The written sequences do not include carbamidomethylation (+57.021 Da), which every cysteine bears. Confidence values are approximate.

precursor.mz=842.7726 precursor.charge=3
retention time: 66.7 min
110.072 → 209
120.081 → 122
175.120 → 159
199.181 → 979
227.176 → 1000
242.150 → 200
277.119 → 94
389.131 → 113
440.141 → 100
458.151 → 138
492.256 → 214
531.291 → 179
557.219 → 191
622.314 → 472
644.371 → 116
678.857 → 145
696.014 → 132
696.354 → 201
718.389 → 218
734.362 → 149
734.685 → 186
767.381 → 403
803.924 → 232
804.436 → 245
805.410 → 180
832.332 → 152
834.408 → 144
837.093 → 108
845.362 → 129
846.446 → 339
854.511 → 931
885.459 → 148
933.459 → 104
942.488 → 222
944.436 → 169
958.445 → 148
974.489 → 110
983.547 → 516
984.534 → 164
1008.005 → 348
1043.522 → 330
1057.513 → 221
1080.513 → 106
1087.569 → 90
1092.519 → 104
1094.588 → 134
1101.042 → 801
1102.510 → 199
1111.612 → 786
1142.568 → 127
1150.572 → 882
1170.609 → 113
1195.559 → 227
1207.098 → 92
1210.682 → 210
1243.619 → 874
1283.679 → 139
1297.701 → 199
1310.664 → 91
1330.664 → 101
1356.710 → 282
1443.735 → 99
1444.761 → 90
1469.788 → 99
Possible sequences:
1. LLVDAMNYHLLPYHQNTLQSR [very strong]
Modified residues: none | Monoisotopic mass: 2525.2849 Da | Matched intensity: 57% | Bond coverage: 15 of 20 | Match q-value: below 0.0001 | Species: Mus musculus | Observed mass: 2525.296 Da
Assignments:
ion	m/z
imm. H	110.072
y1	175.120
a2	199.181
b2	227.176
internal-LQ	242.150
y8^2	492.256
y10^2	622.314
y11^2	678.857
y6	718.389
y18^3	734.362
y19^3	767.381
y13^2	803.924
precursor-NH3^3	837.093
y7	846.446
y14^2	885.459
y15^2	942.488
y16^2	1008.005
y17^2	1043.522
b9	1057.513
y18-NH3^2	1092.519
y18^2	1101.042
y19^2	1150.572
b10	1170.609
y20^2	1207.098
y10	1243.619
b11	1283.679
y11	1356.710
y12	1469.788

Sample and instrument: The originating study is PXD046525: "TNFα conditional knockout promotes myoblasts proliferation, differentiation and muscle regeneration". Taxon: Mus musculus. Recorded for this sample: material: primary myoblasts; genotype: floxed control (Tnf flox); time: 2 days differentiation; extract: nuclear protein fraction. For digestion, trypsin was used. Instrument: Orbitrap Exploris 480; fragmentation: HCD.